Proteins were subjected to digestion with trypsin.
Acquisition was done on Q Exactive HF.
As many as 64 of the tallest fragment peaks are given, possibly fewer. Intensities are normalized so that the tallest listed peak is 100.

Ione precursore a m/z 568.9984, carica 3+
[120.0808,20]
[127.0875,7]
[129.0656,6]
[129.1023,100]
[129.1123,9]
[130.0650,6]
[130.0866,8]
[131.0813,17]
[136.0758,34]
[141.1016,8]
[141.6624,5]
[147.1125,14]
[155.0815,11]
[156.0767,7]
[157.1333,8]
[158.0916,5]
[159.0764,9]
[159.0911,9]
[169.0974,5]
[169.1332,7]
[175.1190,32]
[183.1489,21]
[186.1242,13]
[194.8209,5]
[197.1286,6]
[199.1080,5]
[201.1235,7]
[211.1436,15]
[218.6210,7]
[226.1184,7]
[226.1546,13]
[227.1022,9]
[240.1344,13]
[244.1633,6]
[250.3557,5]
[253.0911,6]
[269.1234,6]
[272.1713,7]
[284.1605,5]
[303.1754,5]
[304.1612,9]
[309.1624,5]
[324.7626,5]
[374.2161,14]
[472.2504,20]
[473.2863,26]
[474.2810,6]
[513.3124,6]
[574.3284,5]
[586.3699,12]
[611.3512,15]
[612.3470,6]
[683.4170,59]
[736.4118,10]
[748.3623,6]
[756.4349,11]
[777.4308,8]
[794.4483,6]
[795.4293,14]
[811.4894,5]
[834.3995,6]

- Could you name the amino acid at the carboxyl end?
  Residue: arginine (R).

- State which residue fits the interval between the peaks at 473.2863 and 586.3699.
  For a gap of 113.0836, the match is leucine or isoleucine (L/I), with residue mass 113.0841.

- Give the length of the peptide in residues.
  Residue count: 17.

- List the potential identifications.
  SAGPVKAPSVQPIVAQR, probability 99%

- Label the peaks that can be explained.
  175.12 y1 | 303.18 y2 | 374.22 y3 | 473.29 y4 | 586.37 y5 | 683.42 y6 | 811.49 y7 | 159.08 b2 | 611.35 b7 | 795.43 b9 | 158.09 y1-NH3 | 794.45 y7-NH3 | 574.33 y11-H2O^2+ | 777.43 b9-H2O | 131.08 a2 | 226.12 int(AGP) | 284.16 int(PSV) | 129.11 imm(R)

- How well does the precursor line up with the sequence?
  Theory gives m/z 568.9967; the error is then +3.0 ppm.

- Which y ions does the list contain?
  y1, y2, y3, y4, y5, y6 and y7.

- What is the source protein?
  Nucleolar protein 12 (ALT_9328, A0AAN4PSZ0, Aspergillus lentulus), residues 42 to 58; it is shared, with other genes numbering 2.

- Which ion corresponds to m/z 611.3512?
  m/z 611.3512 corresponds to b7, i.e. the first 7 residues (SAGPVKA), charge 1+.